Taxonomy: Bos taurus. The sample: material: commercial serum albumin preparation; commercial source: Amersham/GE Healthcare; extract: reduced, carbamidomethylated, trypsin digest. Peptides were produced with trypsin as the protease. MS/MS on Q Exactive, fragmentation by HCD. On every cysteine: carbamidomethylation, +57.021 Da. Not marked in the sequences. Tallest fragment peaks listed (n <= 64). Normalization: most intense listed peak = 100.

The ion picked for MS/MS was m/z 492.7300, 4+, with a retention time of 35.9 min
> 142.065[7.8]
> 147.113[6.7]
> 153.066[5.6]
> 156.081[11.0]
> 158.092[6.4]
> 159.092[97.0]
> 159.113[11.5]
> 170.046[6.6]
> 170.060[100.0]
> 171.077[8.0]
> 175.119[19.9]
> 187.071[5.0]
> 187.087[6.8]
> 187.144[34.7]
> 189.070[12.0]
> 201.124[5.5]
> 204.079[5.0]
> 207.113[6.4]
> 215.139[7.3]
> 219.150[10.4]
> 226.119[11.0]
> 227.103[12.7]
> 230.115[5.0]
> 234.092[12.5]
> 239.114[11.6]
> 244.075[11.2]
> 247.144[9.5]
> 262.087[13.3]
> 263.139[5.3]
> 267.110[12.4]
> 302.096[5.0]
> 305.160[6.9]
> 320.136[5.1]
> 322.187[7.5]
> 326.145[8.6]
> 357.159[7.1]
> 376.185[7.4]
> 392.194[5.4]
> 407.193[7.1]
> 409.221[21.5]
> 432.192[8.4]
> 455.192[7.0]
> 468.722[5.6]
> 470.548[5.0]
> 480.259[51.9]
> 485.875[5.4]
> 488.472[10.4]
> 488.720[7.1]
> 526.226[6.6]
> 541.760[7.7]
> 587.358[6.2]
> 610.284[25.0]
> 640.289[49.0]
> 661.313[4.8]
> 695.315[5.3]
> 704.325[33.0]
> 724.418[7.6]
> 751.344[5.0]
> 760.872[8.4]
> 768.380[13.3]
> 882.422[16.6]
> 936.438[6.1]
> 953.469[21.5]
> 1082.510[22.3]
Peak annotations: [(175.12, "y1 +R"), (322.19, "y2 +F"), (409.22, "y3 +S"), (480.26, "y4 +A"), (640.29, "y5 +C"), (768.38, "y6 +K"), (882.42, "y7 +N"), (953.47, "y8 +A"), (1082.51, "y9 +E"), (541.76, "y9²⁺"), (610.28, "y10²⁺ +H"), (407.19, "y10³⁺"), (704.33, "y12²⁺ +ST"), (760.87, "y13²⁺ +I"), (158.09, "y1-NH3"), (305.16, "y2-NH3"), (392.19, "y3-NH3"), (751.34, "y6-NH3"), (376.19, "y6-NH3²⁺"), (936.44, "y8-NH3"), (468.72, "y8-NH3²⁺"), (695.32, "y12-H2O²⁺"), (488.47, "precursor-NH3⁴⁺"), (187.14, "internal-TI-CO"), (201.12, "internal-IS"), (215.14, "internal-TI"), (234.09, "internal-CT-CO"), (239.11, "internal-TH"), (244.08, "internal-CT-H2O"), (262.09, "internal-CT"), (267.11, "internal-HE"), (326.15, "internal-STH"), (455.19, "internal-STHE"), (159.09, "immonium W"), (488.72, "precursor-NH3⁴⁺+i")]
Proposed peptide: WCTISTHEANKCASFR
Assignment confidence: confident, 99%
Mods: only the fixed ones
Elemental formula: C83H126N26O26S2
Calculated monoisotopic mass: 1966.8778 Da
Bond coverage: 12 of 15
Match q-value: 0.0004
From protein: Serotransferrin (TF, Q29443)
Species: Bos taurus
Residues the ladder does not order: W1-T3, S5-T6